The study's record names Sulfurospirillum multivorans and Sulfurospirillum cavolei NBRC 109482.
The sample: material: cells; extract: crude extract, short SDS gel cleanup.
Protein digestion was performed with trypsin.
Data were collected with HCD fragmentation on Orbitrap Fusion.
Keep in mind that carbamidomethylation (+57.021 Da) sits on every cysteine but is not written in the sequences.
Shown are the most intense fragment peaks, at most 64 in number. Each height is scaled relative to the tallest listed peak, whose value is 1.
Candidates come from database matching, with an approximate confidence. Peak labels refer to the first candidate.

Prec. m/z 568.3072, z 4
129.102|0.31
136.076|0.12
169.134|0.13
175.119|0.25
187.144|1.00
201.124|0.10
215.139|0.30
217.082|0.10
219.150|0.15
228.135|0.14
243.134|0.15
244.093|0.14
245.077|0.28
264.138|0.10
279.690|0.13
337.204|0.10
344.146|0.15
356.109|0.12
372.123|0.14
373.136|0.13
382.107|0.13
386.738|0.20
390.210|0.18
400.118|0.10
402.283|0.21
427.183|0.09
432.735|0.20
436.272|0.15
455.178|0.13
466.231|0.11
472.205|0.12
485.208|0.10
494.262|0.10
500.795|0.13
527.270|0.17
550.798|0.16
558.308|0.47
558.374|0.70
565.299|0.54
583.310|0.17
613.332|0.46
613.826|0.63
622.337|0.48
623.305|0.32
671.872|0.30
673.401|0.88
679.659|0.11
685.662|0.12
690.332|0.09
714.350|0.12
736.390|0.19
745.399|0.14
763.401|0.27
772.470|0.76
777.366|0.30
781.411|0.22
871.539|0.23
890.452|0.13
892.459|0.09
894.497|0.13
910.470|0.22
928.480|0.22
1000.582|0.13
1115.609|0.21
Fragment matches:
175.119	y1
217.082	internal DE-CO
228.135	internal VQ
244.093	internal QD
245.077	internal DE
279.690	y5²⁺
337.204	y6²⁺
344.146	internal DEV
373.136	internal QDE
386.738	y7²⁺
402.283	y3
436.272	y8²⁺
466.231	b4-H2O
472.205	internal VQDE
500.795	y9²⁺
558.308	y10²⁺
558.374	y5
565.299	b5-H2O
583.310	b5
613.332	y11-H2O²⁺
613.826	y11-NH3²⁺
622.337	y11²⁺
671.872	y12²⁺
673.401	y6
745.399	y13²⁺
763.401	b7-H2O
772.470	y7
781.411	b7
871.539	y8
910.470	b8-H2O
928.480	b8
1000.582	y9
1115.609	y10
Best candidate: EEKPVPTFVQDEVVDGVVKR
Chance of being right: 0.99
Modifications: none; Monoisotopic mass: 2269.1954 Da; Matched intensity: 63%; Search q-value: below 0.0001; Protein match: Polyribonucleotide nucleotidyltransferase (pnp, A0AA86DXI2); Residues: 669-688; Order not shown by the fragments: E1-V5, P6-T7, G16-V17, V18-K19
Further peaks fit a co-eluting peptide: TLESSEDKMFPLISYHGTGR, charge 4, m/z 567.78; its peaks: b2 215.139, y4 390.210, y5 527.270, y6 690.332, y7 777.366, y8 890.452